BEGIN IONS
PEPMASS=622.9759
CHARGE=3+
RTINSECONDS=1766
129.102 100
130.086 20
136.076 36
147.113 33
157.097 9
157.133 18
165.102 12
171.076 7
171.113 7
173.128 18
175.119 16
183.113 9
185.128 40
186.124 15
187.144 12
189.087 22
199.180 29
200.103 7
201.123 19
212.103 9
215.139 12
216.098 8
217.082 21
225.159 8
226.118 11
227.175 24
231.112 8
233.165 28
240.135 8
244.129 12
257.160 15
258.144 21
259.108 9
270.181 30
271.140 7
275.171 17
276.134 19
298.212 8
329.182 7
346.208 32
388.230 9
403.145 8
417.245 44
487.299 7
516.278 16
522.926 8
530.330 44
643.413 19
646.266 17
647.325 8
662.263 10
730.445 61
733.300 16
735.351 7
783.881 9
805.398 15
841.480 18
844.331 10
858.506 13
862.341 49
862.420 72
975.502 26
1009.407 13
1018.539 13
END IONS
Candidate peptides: {"SEDKSDAEFQSLLAAQK": "99%"}
Mods: none
Molecular formula: C79H127N21O31
Precursor error: +2.8 ppm
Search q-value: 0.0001
From protein: Efflux system component YknX (yknX_2, C7GAC9)
Species: Roseburia intestinalis
Precursor neutral mass: 1865.906 Da
Residues the ladder does not order: S1-E2, D3-D6
Annotation: 129.102: y1-H2O | 130.086: y1-NH3 | 147.113: y1 | 189.087: a2 | 217.082: b2 | 257.160: y2-H2O | 258.144: y2-NH3 | 271.140: internal AAQ | 275.171: y2 | 298.212: internal LLA | 329.182: y3-NH3 | 346.208: y3 | 403.145: internal SDAE | 417.245: y4 | 530.330: y5 | 643.413: y6 | 662.263: b6 | 730.445: y7 | 733.300: b7 | 841.480: y8-NH3 | 844.331: b8-H2O | 858.506: y8 | 862.341: b8 | 1009.407: b9

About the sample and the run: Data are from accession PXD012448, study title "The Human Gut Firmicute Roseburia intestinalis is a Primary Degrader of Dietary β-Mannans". The sample originates from Roseburia intestinalis L1-82. Sample details: strain: L1-82; genome: PRJNA30005; medium: YCFA with 0.5% glucose; time: mid-exponential phase. The protease used was trypsin. MS/MS on Q Exactive, fragmentation by HCD.